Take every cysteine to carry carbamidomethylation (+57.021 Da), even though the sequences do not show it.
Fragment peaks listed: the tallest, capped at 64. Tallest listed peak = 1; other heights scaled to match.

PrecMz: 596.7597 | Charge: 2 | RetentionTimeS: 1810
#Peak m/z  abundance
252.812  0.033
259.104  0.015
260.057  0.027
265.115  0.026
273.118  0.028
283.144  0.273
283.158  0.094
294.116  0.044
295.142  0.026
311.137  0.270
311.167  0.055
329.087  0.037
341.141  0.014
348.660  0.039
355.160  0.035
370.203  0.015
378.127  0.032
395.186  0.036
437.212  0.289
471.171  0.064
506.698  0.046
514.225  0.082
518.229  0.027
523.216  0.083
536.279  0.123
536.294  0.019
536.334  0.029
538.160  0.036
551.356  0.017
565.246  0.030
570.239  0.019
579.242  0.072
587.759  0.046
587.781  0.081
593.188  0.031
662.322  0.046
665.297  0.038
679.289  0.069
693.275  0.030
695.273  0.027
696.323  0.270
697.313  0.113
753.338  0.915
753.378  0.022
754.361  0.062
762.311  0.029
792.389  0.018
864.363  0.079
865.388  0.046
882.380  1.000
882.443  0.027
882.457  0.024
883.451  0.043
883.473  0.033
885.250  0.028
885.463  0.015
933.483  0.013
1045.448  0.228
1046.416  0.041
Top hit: FYEGCVFDR [very high]
Molecular formula: C54H73N13O16S
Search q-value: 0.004
From protein: Mucin-5AC (MUC5AC, P98088)
Position in protein: 5167-5175
Species: Homo sapiens
Peptide ends: one end was not made by the enzyme
Annotated peaks:
* 882.380 = y7
* 753.338 = y6
* 437.212 = y3
* 283.144 = a2
* 311.137 = b2
* 696.323 = y5
* 1045.448 = y8
* 536.279 = y4
* 523.216 = y8²⁺
* 514.225 = y8-H2O²⁺
* 864.363 = y7-H2O
* 679.289 = y5-NH3
* 587.759 = precursor-H2O²⁺
* 348.660 = y5²⁺
* 273.118 = y2-NH3

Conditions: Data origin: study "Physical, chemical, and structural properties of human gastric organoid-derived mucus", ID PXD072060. Species in the dataset: Homo sapiens and Sus scrofa domesticus. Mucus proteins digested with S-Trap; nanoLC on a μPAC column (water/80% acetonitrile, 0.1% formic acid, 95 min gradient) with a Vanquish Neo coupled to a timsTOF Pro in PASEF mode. Peptides were generated by digestion with trypsin. Analysis was carried out on Bruker Daltonics timsTOF series.